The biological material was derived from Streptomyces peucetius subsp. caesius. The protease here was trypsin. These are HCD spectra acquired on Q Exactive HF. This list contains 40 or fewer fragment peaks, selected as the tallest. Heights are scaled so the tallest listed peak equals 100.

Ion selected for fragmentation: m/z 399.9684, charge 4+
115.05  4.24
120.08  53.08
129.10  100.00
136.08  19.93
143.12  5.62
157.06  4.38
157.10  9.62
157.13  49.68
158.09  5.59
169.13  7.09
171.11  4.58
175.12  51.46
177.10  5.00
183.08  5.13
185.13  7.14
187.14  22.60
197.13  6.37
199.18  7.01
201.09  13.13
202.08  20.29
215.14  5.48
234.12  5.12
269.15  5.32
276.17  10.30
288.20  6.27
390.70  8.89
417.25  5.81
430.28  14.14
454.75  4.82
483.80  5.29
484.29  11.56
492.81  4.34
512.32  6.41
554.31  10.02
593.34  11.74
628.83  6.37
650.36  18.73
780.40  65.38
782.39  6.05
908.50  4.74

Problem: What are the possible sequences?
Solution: AIGVSNFKPEHLER [very high]

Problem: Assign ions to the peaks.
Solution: 175.12 = y1+ +R, 417.25 = y3+ +LE, 554.31 = y4+ +H, 780.40 = y6+ +PE, 390.70 = y6++, 908.50 = y7+ +K, 454.75 = y7++, 628.83 = y10++ +SNF, 185.13 = b2+ +AI, 158.09 = y1-NH3+, 157.13 = a2+, 129.10 = int. GV-CO, 143.12 = int. IG-CO, 157.10 = int. GV, 171.11 = int. IG, 202.08 = int. SN, 276.17 = int. FK, 120.08 = Imm-F

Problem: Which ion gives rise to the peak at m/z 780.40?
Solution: m/z 780.40 is labelled y6+, which refers to the last 6 residues (PEHLER), charge 1+.

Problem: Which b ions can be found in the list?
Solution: b2.

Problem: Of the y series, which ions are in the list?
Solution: y1, y3, y4, y6, y7 and y10.

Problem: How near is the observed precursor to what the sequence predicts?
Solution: The theoretical m/z is 399.9678, which gives an error of +1.6 ppm.